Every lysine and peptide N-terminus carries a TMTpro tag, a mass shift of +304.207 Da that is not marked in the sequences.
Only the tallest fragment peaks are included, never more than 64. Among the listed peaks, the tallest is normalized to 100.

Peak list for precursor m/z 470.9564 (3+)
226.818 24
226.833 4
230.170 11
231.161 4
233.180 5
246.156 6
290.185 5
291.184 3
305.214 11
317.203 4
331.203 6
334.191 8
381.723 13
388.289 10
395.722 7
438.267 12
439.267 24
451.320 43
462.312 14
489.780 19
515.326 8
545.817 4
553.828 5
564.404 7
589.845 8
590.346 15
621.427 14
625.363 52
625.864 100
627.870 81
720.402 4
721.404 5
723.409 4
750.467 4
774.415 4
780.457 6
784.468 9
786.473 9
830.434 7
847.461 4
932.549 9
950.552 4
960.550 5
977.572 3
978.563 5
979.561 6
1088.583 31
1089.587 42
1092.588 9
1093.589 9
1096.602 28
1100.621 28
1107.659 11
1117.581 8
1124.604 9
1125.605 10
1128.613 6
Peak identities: y1 451.32; y2 564.40; y3 621.43; y4 750.47; y6 950.55; b1++ 231.16; b3++ 331.20; b4++ 395.72; b5 847.46; b6 960.55; y6-H2O 932.55; b2-NH3 515.33; b5-NH3 830.43; tag ion 305.21
Call: RAEEGLK
Chance of being right: 0.98
Modified residues: only the fixed ones
Mass error: -1.0 ppm
Share of listed intensity explained: 16%
Backbone bonds with an ion: 5 of 6
Protein's organism: Bdellovibrio bacteriovorus

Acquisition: Biological source: Bdellovibrio bacteriovorus HD100. Sample conditions: strain: HD100 and K-12 MG1655; material: cell pellet; genotype: wild type; medium: Ca/HEPES buffer. The proteins were cleaved with trypsin. Analysis was carried out on Orbitrap Fusion Lumos.